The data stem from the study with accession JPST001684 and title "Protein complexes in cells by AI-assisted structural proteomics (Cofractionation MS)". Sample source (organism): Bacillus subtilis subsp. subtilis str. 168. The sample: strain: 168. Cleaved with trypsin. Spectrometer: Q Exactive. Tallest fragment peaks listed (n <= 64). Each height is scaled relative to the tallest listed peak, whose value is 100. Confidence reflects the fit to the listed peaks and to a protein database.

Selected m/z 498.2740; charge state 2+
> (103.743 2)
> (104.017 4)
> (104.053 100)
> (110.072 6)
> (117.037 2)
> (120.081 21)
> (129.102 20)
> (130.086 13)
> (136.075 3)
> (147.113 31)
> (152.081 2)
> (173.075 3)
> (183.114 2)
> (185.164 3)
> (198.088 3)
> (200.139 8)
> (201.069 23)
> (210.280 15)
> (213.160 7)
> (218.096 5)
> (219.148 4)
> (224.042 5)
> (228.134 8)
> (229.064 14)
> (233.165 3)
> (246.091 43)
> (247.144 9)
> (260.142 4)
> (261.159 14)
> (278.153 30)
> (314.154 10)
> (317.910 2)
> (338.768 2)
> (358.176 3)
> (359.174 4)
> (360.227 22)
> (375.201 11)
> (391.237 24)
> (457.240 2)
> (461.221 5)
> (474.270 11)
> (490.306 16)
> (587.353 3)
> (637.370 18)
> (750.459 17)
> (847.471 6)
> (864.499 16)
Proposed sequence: MNLFVLMK
P(correct): 99%
Modified residues: none
Elemental formula: C46H78N10O10S2
Calculated monoisotopic mass: 994.5344 Da
Precursor mass error: -0.9 ppm
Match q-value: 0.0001
Organism: Bacillus subtilis
Observed mass: 994.533 Da
Order taken from the database: none
Peak identities:
> (103.743 2) n/a
> (104.017 4) n/a
> (104.053 100) M immonium
> (110.072 6) n/a
> (117.037 2) n/a
> (120.081 21) F immonium
> (129.102 20) y1-H2O
> (130.086 13) y1-NH3
> (136.075 3) n/a
> (147.113 31) y1
> (152.081 2) n/a
> (173.075 3) n/a
> (183.114 2) n/a
> (185.164 3) internal VL-CO
> (198.088 3) n/a
> (200.139 8) internal NL-CO
> (201.069 23) n/a
> (210.280 15) n/a
> (213.160 7) internal VL
> (218.096 5) a2
> (219.148 4) internal FV-CO
> (224.042 5) n/a
> (228.134 8) internal NL
> (229.064 14) b2-NH3
> (233.165 3) internal LF-CO
> (246.091 43) b2
> (247.144 9) internal FV
> (260.142 4) y2-H2O
> (261.159 14) internal LF
> (278.153 30) y2
> (314.154 10) n/a
> (317.910 2) n/a
> (338.768 2) n/a
> (358.176 3) n/a
> (359.174 4) b3
> (360.227 22) internal LFV
> (375.201 11) internal NLF
> (391.237 24) y3
> (457.240 2) n/a
> (461.221 5) n/a
> (474.270 11) internal NLFV
> (490.306 16) y4
> (587.353 3) n/a
> (637.370 18) y5
> (750.459 17) y6
> (847.471 6) y7-NH3
> (864.499 16) y7